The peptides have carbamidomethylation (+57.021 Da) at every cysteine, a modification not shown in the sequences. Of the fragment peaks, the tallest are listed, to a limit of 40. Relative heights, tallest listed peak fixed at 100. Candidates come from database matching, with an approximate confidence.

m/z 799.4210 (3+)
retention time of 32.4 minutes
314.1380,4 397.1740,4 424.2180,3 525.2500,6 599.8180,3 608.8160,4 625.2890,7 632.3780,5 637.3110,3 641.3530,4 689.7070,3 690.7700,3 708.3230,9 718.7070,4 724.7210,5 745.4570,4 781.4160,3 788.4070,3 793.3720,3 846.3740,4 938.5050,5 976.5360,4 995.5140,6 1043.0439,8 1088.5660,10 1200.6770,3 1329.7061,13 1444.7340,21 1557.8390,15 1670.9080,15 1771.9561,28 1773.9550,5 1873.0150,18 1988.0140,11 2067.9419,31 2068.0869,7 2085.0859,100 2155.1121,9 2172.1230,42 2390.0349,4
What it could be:
- [-18.0106]-EISPDTTLLDLQNNDISELRK (very weak)
Observed mass: 2395.241 Da
Assignments:
| m/z | ion |
|---|---|
| 2085.0859 | y18 |
| 2172.1230 | y19 |
| 1771.9561 | y15 |
| 1444.7340 | y12 |
| 1873.0150 | y16 |
| 1557.8390 | y13 |
| 1670.9080 | y14 |
| 1329.7061 | y11 |
| 1988.0140 | y17 |
| 1088.5660 | y9 |
| 2155.1121 | y19-17 |
| 708.3230 | b7-18 |
| 1043.0439 | y18^2 |
| 2068.0869 | y18-17 |
| 625.2890 | b6 |
| 632.3780 | y5 |
| 641.3530 | int(PDTTLL) |
| 745.4570 | y6 |
| 608.8160 | y10^2 |
| 599.8180 | y10-18^2 |

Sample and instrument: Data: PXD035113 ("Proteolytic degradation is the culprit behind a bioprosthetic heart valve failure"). This one is from Homo sapiens. Peptides were produced with trypsin as the protease. Instrument used: maXis.